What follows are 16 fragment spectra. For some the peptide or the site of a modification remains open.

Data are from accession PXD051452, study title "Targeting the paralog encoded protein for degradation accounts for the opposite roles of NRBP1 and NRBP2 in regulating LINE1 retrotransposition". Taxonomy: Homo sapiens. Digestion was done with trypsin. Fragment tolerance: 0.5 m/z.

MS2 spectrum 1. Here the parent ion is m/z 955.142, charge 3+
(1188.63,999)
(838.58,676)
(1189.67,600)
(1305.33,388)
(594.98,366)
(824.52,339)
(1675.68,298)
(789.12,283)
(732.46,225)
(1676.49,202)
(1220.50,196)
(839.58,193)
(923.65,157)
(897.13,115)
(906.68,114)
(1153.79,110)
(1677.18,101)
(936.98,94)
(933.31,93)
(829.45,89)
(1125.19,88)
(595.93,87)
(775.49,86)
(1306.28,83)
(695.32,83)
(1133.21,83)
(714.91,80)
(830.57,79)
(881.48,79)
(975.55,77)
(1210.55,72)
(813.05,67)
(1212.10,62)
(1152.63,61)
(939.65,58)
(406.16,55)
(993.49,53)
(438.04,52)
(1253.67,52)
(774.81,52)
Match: [Delta:H(2)C(2)]-EVGIEFM[Oxidation]DLYSHLVPVYDVEPLEK - 35%; something else - 65%
Matched peaks: 594.98 [y10++]; 732.46 [b12++]; 789.12 [b13++]; 813.05 [y14++]; 829.45 [y7]; 838.58 [b14++]; 975.55 [y8-NH3]; 1125.19 [b19++]; 1188.63 [y10]; 1220.50 [y20++]; 1305.33 [y22++]; 1675.68 [b14]; 1676.49 [b14 isotope]

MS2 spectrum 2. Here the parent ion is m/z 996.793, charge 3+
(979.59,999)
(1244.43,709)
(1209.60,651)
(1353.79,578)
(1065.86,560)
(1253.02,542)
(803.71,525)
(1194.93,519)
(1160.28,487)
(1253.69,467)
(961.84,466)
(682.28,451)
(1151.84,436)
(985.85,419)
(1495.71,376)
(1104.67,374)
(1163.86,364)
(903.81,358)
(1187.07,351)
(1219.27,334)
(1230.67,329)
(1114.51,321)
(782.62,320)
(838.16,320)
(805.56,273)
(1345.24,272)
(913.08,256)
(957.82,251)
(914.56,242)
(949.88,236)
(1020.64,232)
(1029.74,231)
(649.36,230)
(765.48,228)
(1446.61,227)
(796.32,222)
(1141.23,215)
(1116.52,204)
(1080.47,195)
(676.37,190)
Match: unidentified

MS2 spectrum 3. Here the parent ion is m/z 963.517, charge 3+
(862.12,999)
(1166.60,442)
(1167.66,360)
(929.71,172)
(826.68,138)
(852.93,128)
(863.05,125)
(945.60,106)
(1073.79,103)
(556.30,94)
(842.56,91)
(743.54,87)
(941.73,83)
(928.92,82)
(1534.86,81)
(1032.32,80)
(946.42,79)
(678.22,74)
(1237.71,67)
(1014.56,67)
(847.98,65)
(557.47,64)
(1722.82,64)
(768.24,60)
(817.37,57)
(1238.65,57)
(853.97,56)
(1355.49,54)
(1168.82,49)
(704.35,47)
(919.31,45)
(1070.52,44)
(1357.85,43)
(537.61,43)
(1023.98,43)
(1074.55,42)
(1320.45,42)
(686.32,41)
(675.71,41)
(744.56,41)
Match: HLHSGQE[Methyl]AASPGPAPSLAPGAVVPTSVIAR - 35%; something else - 65%
Matched peaks: 556.30 [b11-H2O++]; 743.54 [y7]; 744.56 [y7 isotope]; 768.24 [y16++]; 817.37 [b17-H2O++]; 826.68 [b17++]; 842.56 [y8]; 852.93 [b18-H2O++]; 862.12 [b18++]; 928.92 [y20++]; 941.73 [y9]; 945.60 [b9]; 946.42 [b9 isotope]; 1014.56 [b10-H2O]; 1023.98 [b22++]; 1032.32 [b10]; 1073.79 [b23++]; 1166.60 [y12]; 1167.66 [y12 isotope]; 1237.71 [y13]; 1238.65 [y13 isotope]; 1357.85 [b29++]; 1534.86 [y16]; 1722.82 [b18]

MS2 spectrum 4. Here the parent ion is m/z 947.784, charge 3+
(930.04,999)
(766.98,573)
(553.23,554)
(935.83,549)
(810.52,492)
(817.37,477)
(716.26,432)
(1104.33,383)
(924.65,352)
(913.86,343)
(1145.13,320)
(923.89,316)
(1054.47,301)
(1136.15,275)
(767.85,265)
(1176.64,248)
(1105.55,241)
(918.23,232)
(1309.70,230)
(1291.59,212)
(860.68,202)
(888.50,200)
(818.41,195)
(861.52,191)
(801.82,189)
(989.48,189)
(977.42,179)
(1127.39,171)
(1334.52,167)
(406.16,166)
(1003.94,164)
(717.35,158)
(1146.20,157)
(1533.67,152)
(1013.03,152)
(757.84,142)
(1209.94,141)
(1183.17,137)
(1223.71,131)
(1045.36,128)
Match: VLDEFEQNEDETVSSTLLDTKWN[Deamidated]K - 25%; VLDEFEQN[Deamidated]EDETVSSTLLDTKWNK - 15%; VLDEFEQNEDETVSSTLLDTKWNK as its M+1 isotope - 15%; NREFYPSNLTPLWAGC[Carbamidomethyl]FSDPGVADK - 5%; something else - 40%
Matched peaks under the best match: 716.26 [b12-H2O++]; 888.50 [y7-NH3]; 1104.33 [b9]

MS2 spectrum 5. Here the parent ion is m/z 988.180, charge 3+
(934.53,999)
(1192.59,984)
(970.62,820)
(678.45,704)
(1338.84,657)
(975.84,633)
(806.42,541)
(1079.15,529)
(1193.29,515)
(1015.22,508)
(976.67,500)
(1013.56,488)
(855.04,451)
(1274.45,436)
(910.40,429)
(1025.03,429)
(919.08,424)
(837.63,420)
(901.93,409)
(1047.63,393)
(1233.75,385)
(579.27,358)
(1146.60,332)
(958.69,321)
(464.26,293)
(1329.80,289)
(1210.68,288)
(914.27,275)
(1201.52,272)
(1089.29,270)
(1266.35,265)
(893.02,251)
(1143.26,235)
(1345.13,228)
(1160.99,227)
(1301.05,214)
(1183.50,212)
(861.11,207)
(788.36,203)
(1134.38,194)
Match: no reliable match

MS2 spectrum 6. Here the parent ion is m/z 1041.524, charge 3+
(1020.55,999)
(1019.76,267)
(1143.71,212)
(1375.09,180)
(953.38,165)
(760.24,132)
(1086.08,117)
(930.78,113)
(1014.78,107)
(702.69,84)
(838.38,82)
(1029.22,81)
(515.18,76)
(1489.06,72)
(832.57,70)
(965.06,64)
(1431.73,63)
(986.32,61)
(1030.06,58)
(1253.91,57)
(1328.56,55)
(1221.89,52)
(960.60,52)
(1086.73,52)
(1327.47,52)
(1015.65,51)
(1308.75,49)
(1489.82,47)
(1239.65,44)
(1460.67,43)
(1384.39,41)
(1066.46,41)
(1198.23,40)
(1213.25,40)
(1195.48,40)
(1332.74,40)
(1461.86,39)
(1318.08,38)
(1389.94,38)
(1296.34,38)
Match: NLQLFM[Oxidation]ENKQ[Deamidated]PEDDLFDRLNTGILNK - 30%; NLQLFM[Oxidation]EN[Deamidated]KQPEDDLFDRLNTGILNK - 20%; NLQLFM[Oxidation]ENKQPEDDLFDRLN[Deamidated]TGILNK - 15%; something else - 35%
The fragments leave the site open.
Matched peaks under the best match: 702.69 [y12++]; 760.24 [y13++]; 930.78 [y16++]; 1143.71 [y10]; 1239.65 [b20++]; 1375.09 [b23++ or y23-H2O++]; 1384.39 [y23++]; 1431.73 [b24++]; 1489.06 [b25++]

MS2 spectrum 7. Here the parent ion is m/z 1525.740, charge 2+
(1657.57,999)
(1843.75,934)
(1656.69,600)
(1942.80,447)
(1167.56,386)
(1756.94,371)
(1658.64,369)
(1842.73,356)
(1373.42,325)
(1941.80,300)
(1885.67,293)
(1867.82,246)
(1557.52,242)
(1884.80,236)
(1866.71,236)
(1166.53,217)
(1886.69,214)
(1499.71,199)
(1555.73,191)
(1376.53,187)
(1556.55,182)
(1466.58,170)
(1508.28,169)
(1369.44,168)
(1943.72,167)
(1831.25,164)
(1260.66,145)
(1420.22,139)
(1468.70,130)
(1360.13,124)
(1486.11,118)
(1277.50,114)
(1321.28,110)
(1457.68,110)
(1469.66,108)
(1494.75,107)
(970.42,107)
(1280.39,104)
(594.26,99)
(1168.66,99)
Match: QSSGLYSLSSVVSVTSSSQPVTC[Carbamidomethyl]NVAHPAT - 90%
PTMs: carbamidomethylation on C23; Matched intensity: 36%; Residues the ladder does not order: Q1-V11, S13-V14, P20-V21, T22-T30
Matched peaks: 970.42 [y9]; 1166.53 [y11]; 1277.50 [b13-H2O or y12-NH3]; 1376.53 [b14-H2O]; 1468.70 [y14]; 1469.66 [y14 isotope]; 1555.73 [y15]; 1556.55 [y15 isotope]; 1656.69 [y16]; 1756.94 [b18]; 1842.73 [y18]; 1866.71 [b19-H2O]; 1884.80 [b19]; 1885.67 [b19 isotope]; 1941.80 [y19]

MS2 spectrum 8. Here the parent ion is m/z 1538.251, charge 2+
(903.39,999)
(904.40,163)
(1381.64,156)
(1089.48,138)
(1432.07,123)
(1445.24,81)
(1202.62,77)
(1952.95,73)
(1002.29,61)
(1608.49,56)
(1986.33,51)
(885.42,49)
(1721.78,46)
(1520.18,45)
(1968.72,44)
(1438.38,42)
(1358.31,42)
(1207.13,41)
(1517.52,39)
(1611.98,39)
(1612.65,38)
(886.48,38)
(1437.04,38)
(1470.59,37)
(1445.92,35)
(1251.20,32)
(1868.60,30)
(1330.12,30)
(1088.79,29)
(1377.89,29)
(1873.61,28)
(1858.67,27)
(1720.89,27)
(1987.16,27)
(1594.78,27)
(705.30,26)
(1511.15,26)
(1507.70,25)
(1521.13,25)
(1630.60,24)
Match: TTPAVLDSDGSYFLYN[Deamidated]KLSVPTSEWQR - 70%; something else - 30%
Matched peaks: 705.30 [y5]; 885.42 [y7-H2O]; 903.39 [y7]; 904.40 [y7 isotope]; 1002.29 [y8]; 1089.48 [y9]; 1202.62 [y10]; 1437.04 [y25++]; 1445.92 [y12]; 1612.65 [b15-H2O]; 1630.60 [b15]; 1721.78 [y14]

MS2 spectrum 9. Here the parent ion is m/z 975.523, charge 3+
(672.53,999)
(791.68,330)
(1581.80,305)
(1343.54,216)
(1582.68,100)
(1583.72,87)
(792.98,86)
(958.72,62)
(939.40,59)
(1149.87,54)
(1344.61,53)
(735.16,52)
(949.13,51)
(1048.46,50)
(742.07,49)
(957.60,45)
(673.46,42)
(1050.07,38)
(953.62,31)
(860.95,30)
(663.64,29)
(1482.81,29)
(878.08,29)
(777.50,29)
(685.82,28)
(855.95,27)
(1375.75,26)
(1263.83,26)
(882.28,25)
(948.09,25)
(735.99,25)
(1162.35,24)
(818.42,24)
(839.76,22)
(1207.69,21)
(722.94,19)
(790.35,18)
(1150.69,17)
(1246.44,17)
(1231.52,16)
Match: GIIDLSQVPHLPVLVPPTPGTPATAM[Dioxidation]DR - 35%; something else - 65%
Matched peaks: 672.53 [y13++]; 742.07 [b14++]; 791.68 [b15++]; 792.98 [y7]; 1048.46 [y10]; 1050.07 [y20++]; 1246.44 [y12]; 1263.83 [y24++]; 1343.54 [y13]; 1344.61 [y13 isotope]; 1375.75 [b27++]; 1482.81 [b14]; 1581.80 [b15]; 1582.68 [b15 isotope]

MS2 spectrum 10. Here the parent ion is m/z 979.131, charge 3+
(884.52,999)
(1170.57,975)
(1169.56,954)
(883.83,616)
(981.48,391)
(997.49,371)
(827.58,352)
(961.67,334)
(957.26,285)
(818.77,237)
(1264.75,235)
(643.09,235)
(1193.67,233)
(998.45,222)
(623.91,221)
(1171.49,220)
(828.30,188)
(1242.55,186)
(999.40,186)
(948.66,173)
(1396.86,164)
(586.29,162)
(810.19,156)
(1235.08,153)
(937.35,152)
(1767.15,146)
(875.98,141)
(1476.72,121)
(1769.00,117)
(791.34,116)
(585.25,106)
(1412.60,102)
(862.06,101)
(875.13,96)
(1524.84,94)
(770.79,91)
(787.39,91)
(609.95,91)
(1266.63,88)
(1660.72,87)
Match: SVEERDSGSFVAFQNIP[Oxidation]GSELMSSFAK - 30%; SVEERDSGSFVAFQNIPGSELM[Oxidation]SSFAK - 5%; something else - 65%
The fragments leave the site open.
Matched peaks under the best match: 770.79 [b14++]; 818.77 [b15-H2O++]; 827.58 [b15++]; 875.13 [b16-H2O++]; 883.83 [b16++]; 981.48 [y9-H2O]; 1169.56 [y11]; 1193.67 [b11]; 1242.55 [b23++]; 1264.75 [b12 or y12-H2O]; 1396.86 [y13]; 1524.84 [y14]; 1767.15 [b16]

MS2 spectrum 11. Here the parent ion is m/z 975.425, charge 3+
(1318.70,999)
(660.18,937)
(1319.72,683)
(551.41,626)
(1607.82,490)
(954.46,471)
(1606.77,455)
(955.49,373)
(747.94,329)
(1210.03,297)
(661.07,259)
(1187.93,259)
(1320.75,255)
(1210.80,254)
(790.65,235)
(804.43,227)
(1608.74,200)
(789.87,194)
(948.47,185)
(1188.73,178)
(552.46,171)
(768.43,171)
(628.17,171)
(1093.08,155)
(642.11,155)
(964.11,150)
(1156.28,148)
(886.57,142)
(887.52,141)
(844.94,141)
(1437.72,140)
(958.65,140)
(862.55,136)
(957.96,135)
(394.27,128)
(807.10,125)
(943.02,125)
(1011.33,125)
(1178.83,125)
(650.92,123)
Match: YDDLPHYGGM[Oxidation]DGVGIPSTM[Oxidation]YGDPHAAR - 30%; YDDLPHYGGM[Oxidation]DGVGIP[Oxidation]STMYGDPHAAR - 5%; something else - 65%
The fragments leave the site open.
Matched peaks under the best match: 394.27 [b3]; 551.41 [y5]; 552.46 [y5 isotope]; 660.18 [y12++]; 807.10 [y23+++]; 886.57 [y8]; 1011.33 [y20++ or b19-H2O++]; 1178.83 [b22-H2O++]; 1187.93 [b22++]; 1210.03 [y23++]; 1318.70 [y12]; 1319.72 [y12 isotope]; 1606.77 [b15]; 1607.82 [b15 isotope]

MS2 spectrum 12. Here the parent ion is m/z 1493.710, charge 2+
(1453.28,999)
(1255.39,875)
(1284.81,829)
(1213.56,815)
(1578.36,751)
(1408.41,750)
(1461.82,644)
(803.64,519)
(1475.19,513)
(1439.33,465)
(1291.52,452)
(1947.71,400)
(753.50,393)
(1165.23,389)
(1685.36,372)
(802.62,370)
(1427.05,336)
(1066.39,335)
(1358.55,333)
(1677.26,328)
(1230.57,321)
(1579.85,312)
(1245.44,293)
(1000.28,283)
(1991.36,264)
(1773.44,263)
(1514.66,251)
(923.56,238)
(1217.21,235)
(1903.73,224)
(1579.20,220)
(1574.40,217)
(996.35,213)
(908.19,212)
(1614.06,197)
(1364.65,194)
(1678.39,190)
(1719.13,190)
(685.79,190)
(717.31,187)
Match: MVDLTQVM[Dioxidation]DDEVFM[Oxidation]AFASYATIILSK - 20%; M[Dioxidation]VDLTQVMDDEVFM[Oxidation]AFASYATIILSK - 15%; something else - 65%
The fragments leave the site open.
Matched peaks under the best match: 908.19 [y8]; 1066.39 [y10]; 1213.56 [y11]; 1284.81 [y12]; 1408.41 [b12]; 1578.36 [y14]; 1579.20 [y14 isotope]; 1773.44 [b15]; 1903.73 [y17-H2O or b16-NH3]

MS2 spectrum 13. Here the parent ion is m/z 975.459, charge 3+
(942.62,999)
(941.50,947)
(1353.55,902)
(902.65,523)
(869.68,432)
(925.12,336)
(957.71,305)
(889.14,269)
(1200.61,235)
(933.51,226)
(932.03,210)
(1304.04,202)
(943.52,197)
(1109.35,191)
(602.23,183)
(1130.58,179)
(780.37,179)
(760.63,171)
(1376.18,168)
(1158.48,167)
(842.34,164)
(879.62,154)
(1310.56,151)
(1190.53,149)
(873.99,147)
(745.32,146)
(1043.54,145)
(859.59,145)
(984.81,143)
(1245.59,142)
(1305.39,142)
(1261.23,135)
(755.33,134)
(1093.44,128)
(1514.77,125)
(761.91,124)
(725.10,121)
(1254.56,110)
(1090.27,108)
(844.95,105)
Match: M[Oxidation]APTPIPTRS[Phospho]PSDSSTASTPVAEQIER as its M+2 isotope - 25%; M[Oxidation]APT[Phospho]PIPTRSPSDSSTASTPVAEQIER as its M+2 isotope - 25%; M[Oxidation]APTPIPTRSPSDS[Phospho]STASTPVAEQIER as its M+2 isotope - 5%; M[Oxidation]APTPIPTRSPSDSSTAST[Phospho]PVAEQIER as its M+2 isotope - 5%; something else - 40%
The fragments leave the site open.
Matched peaks under the best match: 745.32 [y6]; 869.68 [y25-H3PO4+++ or y24+++]; 932.03 [b18-H2O++]; 941.50 [y8]; 1130.58 [b10-H2O]; 1200.61 [y11]; 1245.59 [b11]; 1261.23 [b25-H3PO4++]; 1304.04 [y24++ or y25-H3PO4++]; 1310.56 [b25++]

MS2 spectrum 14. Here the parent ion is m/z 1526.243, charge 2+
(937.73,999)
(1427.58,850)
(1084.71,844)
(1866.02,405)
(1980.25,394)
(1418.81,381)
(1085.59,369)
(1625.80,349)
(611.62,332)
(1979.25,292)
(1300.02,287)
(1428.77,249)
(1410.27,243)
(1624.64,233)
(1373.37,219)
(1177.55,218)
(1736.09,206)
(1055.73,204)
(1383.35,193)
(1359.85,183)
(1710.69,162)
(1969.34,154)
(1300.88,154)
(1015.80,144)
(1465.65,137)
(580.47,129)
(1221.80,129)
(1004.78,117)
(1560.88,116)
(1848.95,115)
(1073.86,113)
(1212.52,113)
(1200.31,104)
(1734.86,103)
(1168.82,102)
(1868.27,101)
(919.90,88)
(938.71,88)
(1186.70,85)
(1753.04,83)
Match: VVPVSLSEVYLLQC[Trioxidation]NM[Oxidation]KFPTQSSFDR - 40%; something else - 60%
Matched peaks: 611.62 [y5]; 937.73 [y8]; 938.71 [y8 isotope]; 1055.73 [b10-H2O]; 1073.86 [b10]; 1084.71 [y9]; 1085.59 [y9 isotope]; 1168.82 [b11-H2O]; 1186.70 [b11]; 1212.52 [y10 or b21-H2O++]; 1300.02 [b12]; 1300.88 [b12 isotope]; 1359.85 [y11]; 1427.58 [y24++]; 1560.88 [b14-H2O]; 1624.64 [y13]; 1734.86 [y14-H2O]; 1753.04 [y14]; 1848.95 [y15-NH3]; 1866.02 [y15]; 1979.25 [y16]; 1980.25 [y16 isotope]

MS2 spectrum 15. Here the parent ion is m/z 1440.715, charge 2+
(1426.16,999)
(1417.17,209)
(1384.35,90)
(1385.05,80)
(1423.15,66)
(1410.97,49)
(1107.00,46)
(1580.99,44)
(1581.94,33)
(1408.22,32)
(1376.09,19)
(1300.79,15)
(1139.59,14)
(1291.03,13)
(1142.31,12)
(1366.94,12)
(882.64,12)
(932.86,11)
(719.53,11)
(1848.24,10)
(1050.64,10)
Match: [Delta:H(2)C(2)]-SLGSVQAPSYGARPVSSAASVYAGAGGSGSR - 35%; something else - 65%
Matched peaks: 719.53 [y9]; 882.64 [y10]; 1107.00 [y24++]; 1300.79 [b13]; 1384.35 [y30++]; 1580.99 [y18]; 1581.94 [y18 isotope]

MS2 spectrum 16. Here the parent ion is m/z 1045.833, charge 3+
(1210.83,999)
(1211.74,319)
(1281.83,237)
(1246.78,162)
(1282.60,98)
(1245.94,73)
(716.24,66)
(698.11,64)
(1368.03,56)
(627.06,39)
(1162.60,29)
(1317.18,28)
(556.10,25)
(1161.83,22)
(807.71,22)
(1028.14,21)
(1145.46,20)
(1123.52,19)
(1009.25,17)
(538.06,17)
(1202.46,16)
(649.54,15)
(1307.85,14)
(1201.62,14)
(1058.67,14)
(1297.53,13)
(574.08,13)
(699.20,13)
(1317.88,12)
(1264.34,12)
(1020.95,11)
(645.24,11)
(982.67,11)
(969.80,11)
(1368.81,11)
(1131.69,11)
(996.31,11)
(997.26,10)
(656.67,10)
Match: E[Methyl]EETAAAPPVEEGEEQKPPAAEELAVDTGK - 15%; EE[Methyl]ETAAAPPVEEGEEQKPPAAEELAVDTGK - 15%; EEE[Methyl]TAAAPPVEEGEEQKPPAAEELAVDTGK - 15%; something else - 55%
The fragments leave the site open.
Matched peaks under the best match: 716.24 [b7]; 807.71 [y23+++]; 1210.83 [y23++]; 1245.94 [y24++]; 1281.83 [y25++]; 1317.18 [y26++]; 1368.03 [y27++]